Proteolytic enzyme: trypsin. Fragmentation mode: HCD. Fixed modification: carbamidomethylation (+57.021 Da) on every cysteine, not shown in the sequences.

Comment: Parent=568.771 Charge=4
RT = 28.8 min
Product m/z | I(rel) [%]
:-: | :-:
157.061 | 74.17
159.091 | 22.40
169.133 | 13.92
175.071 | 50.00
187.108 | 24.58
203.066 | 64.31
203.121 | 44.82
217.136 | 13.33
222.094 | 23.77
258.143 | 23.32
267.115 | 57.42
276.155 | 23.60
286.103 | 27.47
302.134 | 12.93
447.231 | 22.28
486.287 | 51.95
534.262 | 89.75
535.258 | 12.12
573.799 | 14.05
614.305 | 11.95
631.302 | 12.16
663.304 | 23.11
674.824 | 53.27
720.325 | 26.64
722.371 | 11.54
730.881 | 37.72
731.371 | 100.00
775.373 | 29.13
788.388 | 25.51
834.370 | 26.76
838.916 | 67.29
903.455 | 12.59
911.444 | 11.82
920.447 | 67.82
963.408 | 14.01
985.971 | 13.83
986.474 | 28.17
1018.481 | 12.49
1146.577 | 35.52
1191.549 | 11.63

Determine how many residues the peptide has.
Peptide length = 18 residues.

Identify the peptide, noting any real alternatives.
SDVMYTDWKKDKCEPLEK
Chance of being right: 0.99

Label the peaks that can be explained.
159.09	imm. W
175.07	a2
203.07	b2
258.14	y2-H2O
276.16	y2
302.13	b3
486.29	y4
573.80	y9 2+
722.37	y11-NH3 2+
730.88	y11 2+
775.37	y6
788.39	y12 2+
838.92	y13 2+
903.46	y7
911.44	y14-H2O 2+
920.45	y14 2+
985.97	y15 2+
986.47	y15 2+ iso1
1018.48	y8
1146.58	y9

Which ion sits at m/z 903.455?
m/z 903.455 is identified as y7, representing the last 7 residues (KCEPLEK), charge 1+.

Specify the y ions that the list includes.
y2, y4, y6, y7, y8, y9, y11, y12, y13, y14 and y15.